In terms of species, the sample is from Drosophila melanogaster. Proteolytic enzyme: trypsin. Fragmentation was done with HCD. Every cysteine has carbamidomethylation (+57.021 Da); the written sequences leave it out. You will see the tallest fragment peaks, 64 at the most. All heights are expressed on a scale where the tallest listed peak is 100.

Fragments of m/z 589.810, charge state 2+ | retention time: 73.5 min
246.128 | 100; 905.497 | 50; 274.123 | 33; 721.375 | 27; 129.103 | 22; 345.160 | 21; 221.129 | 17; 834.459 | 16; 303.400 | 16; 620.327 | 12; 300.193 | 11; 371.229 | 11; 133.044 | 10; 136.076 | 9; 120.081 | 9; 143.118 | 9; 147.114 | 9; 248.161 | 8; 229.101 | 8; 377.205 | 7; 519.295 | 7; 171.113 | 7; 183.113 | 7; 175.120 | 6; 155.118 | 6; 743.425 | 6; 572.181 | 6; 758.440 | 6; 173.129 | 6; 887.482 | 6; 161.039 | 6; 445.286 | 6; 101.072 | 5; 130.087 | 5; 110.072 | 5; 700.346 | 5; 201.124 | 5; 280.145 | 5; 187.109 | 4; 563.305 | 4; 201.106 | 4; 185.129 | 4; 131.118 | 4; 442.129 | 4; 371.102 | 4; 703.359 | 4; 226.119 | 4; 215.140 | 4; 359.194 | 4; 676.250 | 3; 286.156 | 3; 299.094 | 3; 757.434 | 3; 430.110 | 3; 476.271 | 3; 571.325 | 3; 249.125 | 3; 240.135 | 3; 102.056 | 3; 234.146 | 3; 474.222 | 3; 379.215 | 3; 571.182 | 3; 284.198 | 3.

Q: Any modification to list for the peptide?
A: None to report.

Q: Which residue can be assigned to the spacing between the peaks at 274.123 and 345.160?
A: The peaks are 71.037 apart, matching alanine (A) with residue mass 71.037.

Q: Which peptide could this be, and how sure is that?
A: CIALTGSVETK
Match confidence: secure, 99%
Could also be: nothing close

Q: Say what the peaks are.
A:
246.128	a2
905.497	y9
274.123	b2
721.375	y7
129.103	y1-H2O
345.160	b3
834.459	y8
620.327	y6
133.044	a1
147.114	y1
248.161	y2
377.205	y3
887.482	y9-H2O
130.087	y1-NH3
187.109	SV internal
563.305	y5
185.129	IA internal
703.359	y7-H2O
215.140	LT internal
359.194	y3-H2O
476.271	y4
102.056	immonium E

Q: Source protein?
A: RutC family protein UK114 (UK114, Q9V3W0), residues 125 to 135.

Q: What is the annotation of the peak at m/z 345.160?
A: You are looking at b3 at m/z 345.160, which corresponds to the first 3 residues (CIA), charge 1+.

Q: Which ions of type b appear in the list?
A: b2 and b3.